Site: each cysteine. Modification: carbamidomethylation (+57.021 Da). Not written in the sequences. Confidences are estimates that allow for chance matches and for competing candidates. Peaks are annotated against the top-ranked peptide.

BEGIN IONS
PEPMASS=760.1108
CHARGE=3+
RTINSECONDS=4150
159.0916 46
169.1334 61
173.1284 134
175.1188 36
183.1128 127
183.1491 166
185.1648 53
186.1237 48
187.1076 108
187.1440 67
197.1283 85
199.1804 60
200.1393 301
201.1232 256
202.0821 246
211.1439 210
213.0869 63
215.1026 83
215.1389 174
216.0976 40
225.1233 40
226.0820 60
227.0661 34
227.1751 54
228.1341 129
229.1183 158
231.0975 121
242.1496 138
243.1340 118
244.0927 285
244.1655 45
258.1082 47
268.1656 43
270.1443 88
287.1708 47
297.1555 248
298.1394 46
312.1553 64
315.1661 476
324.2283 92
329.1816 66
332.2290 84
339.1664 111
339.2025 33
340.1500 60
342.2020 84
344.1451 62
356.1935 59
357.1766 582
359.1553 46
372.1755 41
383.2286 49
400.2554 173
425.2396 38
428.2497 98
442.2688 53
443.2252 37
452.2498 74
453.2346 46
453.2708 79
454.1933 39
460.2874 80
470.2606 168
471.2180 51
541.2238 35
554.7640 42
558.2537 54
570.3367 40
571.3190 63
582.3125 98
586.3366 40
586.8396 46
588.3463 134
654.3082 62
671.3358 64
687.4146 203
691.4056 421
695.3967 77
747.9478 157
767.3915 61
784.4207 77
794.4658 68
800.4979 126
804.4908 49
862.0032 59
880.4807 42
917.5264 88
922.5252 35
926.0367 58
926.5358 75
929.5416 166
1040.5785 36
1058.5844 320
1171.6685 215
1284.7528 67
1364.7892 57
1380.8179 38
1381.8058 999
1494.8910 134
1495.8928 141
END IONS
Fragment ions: 332.2290 is y3 +GKK; 460.2874 is y4 +Q; 588.3463 is y5 +Q; 687.4146 is y6 +V; 800.4979 is y7 +I; 929.5416 is y8 +Q(deam); 1058.5844 is y9 +E; 1171.6685 is y10 +L; 586.3366 is y10^2+; 1284.7528 is y11 +L; 1381.8058 is y12 +P; 691.4056 is y12^2+; 1494.8910 is y13 +L; 747.9478 is y13^2+; 804.4908 is y14^2+ +I; 862.0032 is y15^2+ +D; 926.0367 is y16^2+ +Q; 201.1232 is b2 +IS; 315.1661 is b3 +N; 428.2497 is b4 +I; 671.3358 is b6 +QD; 784.4207 is b7 +I; 571.3190 is y5-NH3; 1040.5785 is y9-H2O; 1364.7892 is y12-NH3; 917.5264 is y16-NH3^2+; 183.1128 is b2-H2O; 297.1555 is b3-H2O; 298.1394 is b3-NH3; 654.3082 is b6-NH3; 767.3915 is b7-NH3; 880.4807 is b8-NH3; 173.1284 is a2; 287.1708 is a3; 400.2554 is a4; 183.1491 is internal LP-CO; 186.1237 is internal GK; 199.1804 is internal IL-CO; 200.1393 is internal NI-CO; 202.0821 is internal SN; 211.1439 is internal LP; 215.1389 is internal LE-CO; 216.0976 is internal QD-CO; 225.1233 is internal LE-H2O; 227.1751 is internal IL; 228.1341 is internal NI; 229.1183 is internal DI; 242.1496 is internal IQ; 243.1340 is internal LE; 244.0927 is internal QD; 324.2283 is internal ILP; 342.2020 is internal DIL; 356.1935 is internal NIQ; 357.1766 is internal IQD; 372.1755 is internal LEQ(deam); 443.2252 is internal SNIQ; 453.2708 is internal PLLE; 470.2606 is internal IQDI; 471.2180 is internal NIQD; 582.3125 is internal PLLEQ(deam); 695.3967 is internal PLLEQ(deam)I; 586.8396 is y10^2+ isotope; 926.5358 is y16^2+ isotope; 1495.8928 is y13 isotope
Possible identities:
1) ISNIQDILPLLEQ(deam)IVQQGKK [confident]
Modifications: deamidation on Q13 | Theoretical neutral mass: 2277.2944 Da | Error: +7.1 ppm | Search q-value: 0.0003 | Protein: Chaperonin GroEL (groEL, P48212)

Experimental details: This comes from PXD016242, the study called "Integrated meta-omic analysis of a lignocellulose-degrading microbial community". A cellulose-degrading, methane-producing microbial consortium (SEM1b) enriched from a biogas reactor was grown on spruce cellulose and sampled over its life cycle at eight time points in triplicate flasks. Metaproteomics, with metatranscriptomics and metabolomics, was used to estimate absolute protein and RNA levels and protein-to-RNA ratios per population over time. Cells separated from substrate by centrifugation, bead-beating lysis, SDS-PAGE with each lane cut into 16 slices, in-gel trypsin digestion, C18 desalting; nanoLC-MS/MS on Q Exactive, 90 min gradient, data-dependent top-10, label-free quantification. Conditions of this sample: organism: SEM1b microbial consortium (Ruminiclostridium thermocellum, Coprothermobacter proteolyticus, Methanothermobacter thermautotrophicus and others); material: cells from culture; medium: spruce cellulose medium; time: 23 h. Protease for the digest: trypsin. Fragmentation: HCD; instrument: Q Exactive.